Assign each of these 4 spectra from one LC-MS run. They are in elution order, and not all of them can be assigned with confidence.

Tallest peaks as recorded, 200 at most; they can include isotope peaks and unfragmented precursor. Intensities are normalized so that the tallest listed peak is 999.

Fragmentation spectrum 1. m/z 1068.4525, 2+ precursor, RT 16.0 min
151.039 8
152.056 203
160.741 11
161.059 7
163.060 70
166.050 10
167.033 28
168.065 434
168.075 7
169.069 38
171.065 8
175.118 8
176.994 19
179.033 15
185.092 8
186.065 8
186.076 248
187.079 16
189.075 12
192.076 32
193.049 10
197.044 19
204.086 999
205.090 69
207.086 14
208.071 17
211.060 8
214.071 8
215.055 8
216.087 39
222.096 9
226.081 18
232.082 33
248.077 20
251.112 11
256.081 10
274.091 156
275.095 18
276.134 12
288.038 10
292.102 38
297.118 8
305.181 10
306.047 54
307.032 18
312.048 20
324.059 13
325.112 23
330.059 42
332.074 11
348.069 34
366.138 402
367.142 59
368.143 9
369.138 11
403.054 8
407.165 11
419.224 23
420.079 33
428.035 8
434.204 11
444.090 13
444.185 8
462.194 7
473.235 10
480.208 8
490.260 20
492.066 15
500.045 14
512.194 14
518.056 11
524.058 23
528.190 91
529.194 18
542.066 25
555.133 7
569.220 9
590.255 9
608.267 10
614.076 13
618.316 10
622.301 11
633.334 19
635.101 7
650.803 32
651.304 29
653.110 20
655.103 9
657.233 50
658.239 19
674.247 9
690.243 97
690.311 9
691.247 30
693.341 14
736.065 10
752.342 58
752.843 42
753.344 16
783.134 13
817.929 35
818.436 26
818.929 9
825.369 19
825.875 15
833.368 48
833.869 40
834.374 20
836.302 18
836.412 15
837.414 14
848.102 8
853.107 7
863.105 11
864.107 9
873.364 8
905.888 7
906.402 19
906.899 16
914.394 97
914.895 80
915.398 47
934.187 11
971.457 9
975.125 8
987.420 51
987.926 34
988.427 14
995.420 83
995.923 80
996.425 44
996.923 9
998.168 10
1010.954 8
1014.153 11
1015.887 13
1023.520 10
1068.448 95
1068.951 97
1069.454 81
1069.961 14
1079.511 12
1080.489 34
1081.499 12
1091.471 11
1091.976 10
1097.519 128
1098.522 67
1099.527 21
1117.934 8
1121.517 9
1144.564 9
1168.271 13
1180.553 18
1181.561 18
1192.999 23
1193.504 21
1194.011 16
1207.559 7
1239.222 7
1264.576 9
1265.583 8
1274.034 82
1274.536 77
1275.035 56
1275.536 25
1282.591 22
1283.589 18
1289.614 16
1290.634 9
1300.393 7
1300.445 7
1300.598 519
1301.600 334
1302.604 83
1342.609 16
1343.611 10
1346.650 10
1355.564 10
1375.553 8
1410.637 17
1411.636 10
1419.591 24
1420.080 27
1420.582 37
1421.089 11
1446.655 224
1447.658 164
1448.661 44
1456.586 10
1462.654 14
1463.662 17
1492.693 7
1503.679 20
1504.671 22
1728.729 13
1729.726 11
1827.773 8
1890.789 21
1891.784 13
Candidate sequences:
#1 ASSSFQANGTK with an N-glycan of about 1038 Da, composition not settled	fairly confident
Fragment ions: oxonium HexNAc-2H2O at 168.065 | oxonium HexNAc-2H2O 13C at 169.069 | oxonium HexNAc-H2O at 186.076 | oxonium HexNAc-H2O 13C at 187.079 | oxonium HexNAc at 204.086 | oxonium HexNAc 13C at 205.090 | FQ internal at 276.134 | y3 at 305.181 | oxonium HexHexNAc at 366.138 | oxonium HexHexNAc 13C at 367.142 | oxonium HexHexNAc 13C2 at 368.143 | y4 at 419.224 | SFQA internal at 434.204 | y5-17 at 473.235 | y5 at 490.260 | oxonium HexHexNAcFuc at 512.194 | oxonium Hex2HexNAc at 528.190 | oxonium Hex2HexNAc 13C at 529.194 | b6 at 608.267 | y6 at 618.316 | Y1^2 at 650.803 | Y1^2 13C at 651.304 | Y2^2 at 752.342 | Y2^2 13C at 752.843 | Y2^2 13C2 at 753.344 | Y2+Fuc^2 at 825.369 | Y2+Fuc^2 13C at 825.875 | Y3^2 at 833.368 | Y3^2 13C at 833.869 | Y3^2 13C2 at 834.374 | Y4^2 at 914.394 | Y4^2 13C at 914.895 | Y4^2 13C2 at 915.398 | Y5^2 at 995.420 | Y5^2 13C at 995.923 | Y5^2 13C2 at 996.425 | Y5^2 13C3 at 996.923 | parent^2 at 1068.448 | parent^2 13C at 1068.951 | parent^2 13C2 at 1069.454 | parent^2 13C3 at 1069.961 | Y0 at 1097.519 | Y0 13C at 1098.522 | Y0 13C2 at 1099.527 | Y1 at 1300.598 | Y1 13C at 1301.600 | Y1 13C2 at 1302.604 | Y1+Fuc at 1446.655 | Y1+Fuc 13C at 1447.658 | Y1+Fuc 13C2 at 1448.661 | Y2 at 1503.679 | Y2 13C at 1504.671

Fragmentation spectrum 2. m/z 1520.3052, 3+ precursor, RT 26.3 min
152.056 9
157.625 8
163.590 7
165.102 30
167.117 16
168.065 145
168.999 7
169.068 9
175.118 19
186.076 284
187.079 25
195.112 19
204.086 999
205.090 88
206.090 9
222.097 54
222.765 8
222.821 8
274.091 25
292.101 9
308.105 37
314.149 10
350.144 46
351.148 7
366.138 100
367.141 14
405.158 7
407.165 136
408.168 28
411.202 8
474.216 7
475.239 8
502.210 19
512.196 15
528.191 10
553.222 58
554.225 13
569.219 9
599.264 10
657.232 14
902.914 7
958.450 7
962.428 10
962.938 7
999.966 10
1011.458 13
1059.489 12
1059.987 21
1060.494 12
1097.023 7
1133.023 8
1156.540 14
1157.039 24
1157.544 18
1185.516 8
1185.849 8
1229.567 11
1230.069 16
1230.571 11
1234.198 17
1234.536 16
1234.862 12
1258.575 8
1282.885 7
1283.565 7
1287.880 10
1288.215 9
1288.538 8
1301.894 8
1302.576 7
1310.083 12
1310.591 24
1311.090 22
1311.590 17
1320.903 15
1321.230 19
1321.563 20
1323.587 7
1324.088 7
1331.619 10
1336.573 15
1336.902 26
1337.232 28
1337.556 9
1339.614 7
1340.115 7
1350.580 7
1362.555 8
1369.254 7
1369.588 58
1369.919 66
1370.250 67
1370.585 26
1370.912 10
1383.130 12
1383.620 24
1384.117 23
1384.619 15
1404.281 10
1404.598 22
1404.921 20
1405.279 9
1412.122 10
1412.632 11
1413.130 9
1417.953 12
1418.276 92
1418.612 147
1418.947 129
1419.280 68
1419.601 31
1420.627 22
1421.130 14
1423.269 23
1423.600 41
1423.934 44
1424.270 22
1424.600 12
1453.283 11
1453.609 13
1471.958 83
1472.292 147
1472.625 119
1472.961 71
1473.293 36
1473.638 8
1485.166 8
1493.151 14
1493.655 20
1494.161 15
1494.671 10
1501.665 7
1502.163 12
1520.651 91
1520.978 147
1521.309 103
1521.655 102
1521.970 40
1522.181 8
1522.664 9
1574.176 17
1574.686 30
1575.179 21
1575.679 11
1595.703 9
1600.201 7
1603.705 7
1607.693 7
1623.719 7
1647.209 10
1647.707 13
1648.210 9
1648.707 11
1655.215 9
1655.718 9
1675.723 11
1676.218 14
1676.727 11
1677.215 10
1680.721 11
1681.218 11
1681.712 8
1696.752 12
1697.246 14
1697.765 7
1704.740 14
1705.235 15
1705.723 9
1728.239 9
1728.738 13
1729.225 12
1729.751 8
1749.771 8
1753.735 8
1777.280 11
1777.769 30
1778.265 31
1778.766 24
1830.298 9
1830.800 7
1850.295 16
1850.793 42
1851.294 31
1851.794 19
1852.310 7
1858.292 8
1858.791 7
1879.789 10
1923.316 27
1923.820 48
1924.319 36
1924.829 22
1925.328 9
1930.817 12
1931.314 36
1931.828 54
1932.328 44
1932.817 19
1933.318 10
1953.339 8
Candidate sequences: no confident match

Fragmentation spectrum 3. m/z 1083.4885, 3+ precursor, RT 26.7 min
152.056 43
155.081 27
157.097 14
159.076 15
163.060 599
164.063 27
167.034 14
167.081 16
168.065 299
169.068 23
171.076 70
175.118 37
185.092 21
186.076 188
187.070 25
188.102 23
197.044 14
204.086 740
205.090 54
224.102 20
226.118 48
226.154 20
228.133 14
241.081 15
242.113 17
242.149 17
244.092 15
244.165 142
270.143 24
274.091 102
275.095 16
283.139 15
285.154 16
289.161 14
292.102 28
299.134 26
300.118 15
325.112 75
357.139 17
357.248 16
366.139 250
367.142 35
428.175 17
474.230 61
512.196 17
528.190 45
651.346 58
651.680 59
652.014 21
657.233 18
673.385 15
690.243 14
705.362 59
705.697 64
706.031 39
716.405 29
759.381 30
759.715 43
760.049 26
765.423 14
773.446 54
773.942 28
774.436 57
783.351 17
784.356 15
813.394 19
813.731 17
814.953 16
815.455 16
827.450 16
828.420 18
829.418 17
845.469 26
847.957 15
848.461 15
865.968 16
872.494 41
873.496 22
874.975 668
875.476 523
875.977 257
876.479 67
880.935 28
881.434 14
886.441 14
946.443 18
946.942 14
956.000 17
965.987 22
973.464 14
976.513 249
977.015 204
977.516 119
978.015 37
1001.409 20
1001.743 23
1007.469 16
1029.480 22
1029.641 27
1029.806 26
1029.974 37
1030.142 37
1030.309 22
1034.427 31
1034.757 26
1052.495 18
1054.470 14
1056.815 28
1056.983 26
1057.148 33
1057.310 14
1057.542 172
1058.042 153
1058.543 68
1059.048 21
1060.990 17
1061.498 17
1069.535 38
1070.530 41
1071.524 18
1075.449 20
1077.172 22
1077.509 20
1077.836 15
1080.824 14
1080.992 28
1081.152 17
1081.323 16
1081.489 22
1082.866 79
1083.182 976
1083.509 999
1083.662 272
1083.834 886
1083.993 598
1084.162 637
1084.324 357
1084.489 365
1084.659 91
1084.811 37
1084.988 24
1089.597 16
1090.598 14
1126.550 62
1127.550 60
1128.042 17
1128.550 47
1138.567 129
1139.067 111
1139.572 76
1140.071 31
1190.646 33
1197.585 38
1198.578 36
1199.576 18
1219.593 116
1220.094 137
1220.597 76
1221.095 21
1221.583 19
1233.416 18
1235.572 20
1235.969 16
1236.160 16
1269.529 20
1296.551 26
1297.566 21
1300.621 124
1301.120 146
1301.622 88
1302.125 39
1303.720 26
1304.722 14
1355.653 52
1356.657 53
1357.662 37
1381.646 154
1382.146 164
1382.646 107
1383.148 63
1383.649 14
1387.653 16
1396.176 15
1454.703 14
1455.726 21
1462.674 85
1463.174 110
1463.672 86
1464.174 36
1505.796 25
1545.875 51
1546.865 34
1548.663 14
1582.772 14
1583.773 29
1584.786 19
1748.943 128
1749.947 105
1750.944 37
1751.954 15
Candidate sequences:
#1 KNLTLMATTSQLPK with an N-glycan of about 1703 Da, composition not settled	fairly confident
Fragment ions: oxonium HexNAc-2H2O at 168.065 | oxonium HexNAc-2H2O 13C at 169.068 | oxonium HexNAc-H2O at 186.076 | oxonium HexNAc at 204.086 | oxonium HexNAc 13C at 205.090 | b2-17 at 226.118 | y2-18 at 226.154 | NL internal at 228.133 | QL internal at 242.149 | y2 at 244.165 | y3 at 357.248 | oxonium HexHexNAc at 366.139 | oxonium HexHexNAc 13C at 367.142 | oxonium Hex2HexNAc at 528.190 | Y2^3 at 651.346 | Y2^3 13C at 651.680 | Y2^3 13C2 at 652.014 | y6 at 673.385 | Y3^3 at 705.362 | Y3^3 13C at 705.697 | Y3^3 13C2 at 706.031 | Y4^3 at 759.381 | Y4^3 13C at 759.715 | Y4^3 13C2 at 760.049 | Y0^2 at 773.446 | Y0^2 13C at 773.942 | y7 at 774.436 | Y5^3 at 813.394 | Y5^3 13C at 813.731 | y8-18 at 827.450 | y8 at 845.469 | Y1^2 at 874.975 | Y1^2 13C at 875.476 | Y1^2 13C2 at 875.977 | Y1^2 13C3 at 876.479 | y9 at 976.513 | y9 13C at 977.516 | Y3^2 at 1057.542 | Y3^2 13C at 1058.042 | Y3^2 13C2 at 1058.543 | Y3^2 13C3 at 1059.048 | y10 at 1089.597 | y10 13C at 1090.598 | Y4^2 at 1138.567 | Y4^2 13C at 1139.067 | Y4^2 13C2 at 1139.572 | Y4^2 13C3 at 1140.071 | y11 at 1190.646 | Y5^2 at 1219.593 | Y5^2 13C at 1220.094 | Y5^2 13C2 at 1220.597 | Y5^2 13C3 at 1221.095 | y12 at 1303.720 | y12 13C at 1304.722 | Y0 at 1545.875 | Y0 13C at 1546.865 | Y1 at 1748.943 | Y1 13C at 1749.947 | Y1 13C2 at 1750.944 | Y1 13C3 at 1751.954

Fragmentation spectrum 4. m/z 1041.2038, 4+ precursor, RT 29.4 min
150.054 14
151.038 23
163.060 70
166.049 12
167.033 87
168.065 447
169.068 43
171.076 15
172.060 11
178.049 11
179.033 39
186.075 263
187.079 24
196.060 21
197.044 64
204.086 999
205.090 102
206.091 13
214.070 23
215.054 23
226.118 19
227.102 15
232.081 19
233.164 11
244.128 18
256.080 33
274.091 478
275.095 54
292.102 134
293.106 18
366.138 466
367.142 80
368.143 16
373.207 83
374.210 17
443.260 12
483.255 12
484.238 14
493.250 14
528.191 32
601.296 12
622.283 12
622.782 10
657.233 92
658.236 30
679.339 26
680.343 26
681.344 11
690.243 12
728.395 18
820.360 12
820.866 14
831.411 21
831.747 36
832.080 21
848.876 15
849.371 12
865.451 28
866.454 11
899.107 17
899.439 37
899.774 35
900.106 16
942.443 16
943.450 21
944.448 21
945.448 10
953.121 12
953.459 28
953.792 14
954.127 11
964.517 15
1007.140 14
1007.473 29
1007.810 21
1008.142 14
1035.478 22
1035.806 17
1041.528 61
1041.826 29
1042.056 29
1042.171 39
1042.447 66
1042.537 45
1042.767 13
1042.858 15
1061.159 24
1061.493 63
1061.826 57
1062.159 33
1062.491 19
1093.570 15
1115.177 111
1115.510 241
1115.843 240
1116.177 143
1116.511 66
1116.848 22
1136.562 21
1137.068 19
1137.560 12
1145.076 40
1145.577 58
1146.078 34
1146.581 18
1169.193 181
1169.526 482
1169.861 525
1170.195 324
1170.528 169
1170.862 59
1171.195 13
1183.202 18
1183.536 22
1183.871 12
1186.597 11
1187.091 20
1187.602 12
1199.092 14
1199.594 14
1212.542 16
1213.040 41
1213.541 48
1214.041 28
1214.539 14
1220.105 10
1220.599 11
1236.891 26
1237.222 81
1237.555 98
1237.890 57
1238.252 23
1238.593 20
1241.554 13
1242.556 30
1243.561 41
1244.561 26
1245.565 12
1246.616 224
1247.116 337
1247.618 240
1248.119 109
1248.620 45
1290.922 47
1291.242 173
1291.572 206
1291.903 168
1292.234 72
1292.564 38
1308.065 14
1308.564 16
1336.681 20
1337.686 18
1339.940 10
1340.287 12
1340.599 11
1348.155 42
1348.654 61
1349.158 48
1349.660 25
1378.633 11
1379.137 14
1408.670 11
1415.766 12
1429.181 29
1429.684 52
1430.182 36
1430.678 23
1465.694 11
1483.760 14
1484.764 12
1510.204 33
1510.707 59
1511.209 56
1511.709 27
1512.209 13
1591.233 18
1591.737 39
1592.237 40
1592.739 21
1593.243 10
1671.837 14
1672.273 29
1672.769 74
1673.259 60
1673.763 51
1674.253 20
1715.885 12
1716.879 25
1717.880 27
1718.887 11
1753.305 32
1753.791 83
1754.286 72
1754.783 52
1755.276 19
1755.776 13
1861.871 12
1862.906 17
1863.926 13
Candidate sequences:
#1 IFDKN[+1872.6505]STFGSVEVHNLQPEK	fairly confident
Fragment ions: oxonium HexNAc-2H2O at 168.065 | oxonium HexNAc-2H2O 13C at 169.068 | oxonium HexNAc-H2O at 186.075 | oxonium HexNAc-H2O 13C at 187.079 | oxonium HexNAc at 204.086 | oxonium HexNAc 13C at 205.090 | oxonium HexNAc 13C2 at 206.091 | QP internal at 226.118 | PE internal at 227.102 | a2 at 233.164 | b4-17^2 at 244.128 | oxonium NeuAc-H2O at 274.091 | oxonium NeuAc-H2O 13C at 275.095 | oxonium NeuAc at 292.102 | oxonium NeuAc 13C at 293.106 | oxonium HexHexNAc at 366.138 | oxonium HexHexNAc 13C at 367.142 | oxonium HexHexNAc 13C2 at 368.143 | y3 at 373.207 | y3 13C at 374.210 | y4-18 at 483.255 | y4-17 at 484.238 | HNLQ internal at 493.250 | oxonium Hex2HexNAc at 528.191 | b5-17 at 601.296 | oxonium HexHexNAcNeuAc at 657.233 | oxonium HexHexNAcNeuAc 13C at 658.236 | y6 at 728.395 | Y1^3 at 831.411 | Y1^3 13C at 831.747 | Y1^3 13C2 at 832.080 | y7 at 865.451 | y7 13C at 866.454 | Y2^3 at 899.107 | Y2^3 13C at 899.439 | Y2^3 13C2 at 899.774 | Y2^3 13C3 at 900.106 | Y3^3 at 953.121 | b8 at 953.459 | y8 at 964.517 | Y4^3 at 1007.140 | Y4^3 13C at 1007.473 | Y4^3 13C2 at 1007.810 | Y4^3 13C3 at 1008.142 | Y5^3 at 1061.159 | Y5^3 13C at 1061.493 | Y5^3 13C2 at 1061.826 | Y5^3 13C3 at 1062.159 | y9 at 1093.570 | Y0^2 at 1145.076 | Y0^2 13C at 1145.577 | Y0^2 13C2 at 1146.078 | Y0^2 13C3 at 1146.581 | Y1^2 at 1246.616 | Y1^2 13C at 1247.116 | Y1^2 13C2 at 1247.618 | Y1^2 13C3 at 1248.119 | y12 at 1336.681 | y12 13C at 1337.686 | Y2^2 at 1348.155 | Y2^2 13C at 1348.654 | Y2^2 13C2 at 1349.158 | Y2^2 13C3 at 1349.660 | Y3^2 at 1429.181 | Y3^2 13C at 1429.684 | Y3^2 13C2 at 1430.182 | Y3^2 13C3 at 1430.678 | y13 at 1483.760 | y13 13C at 1484.764 | Y4^2 at 1510.204 | Y4^2 13C at 1510.707 | Y4^2 13C2 at 1511.209 | Y4^2 13C3 at 1511.709 | Y5^2 at 1591.233 | Y5^2 13C at 1591.737 | Y5^2 13C2 at 1592.237 | Y5^2 13C3 at 1592.739 | y15 at 1671.837

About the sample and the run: Proteins were proteolysed with trypsin. Peptides were fragmented with HCD.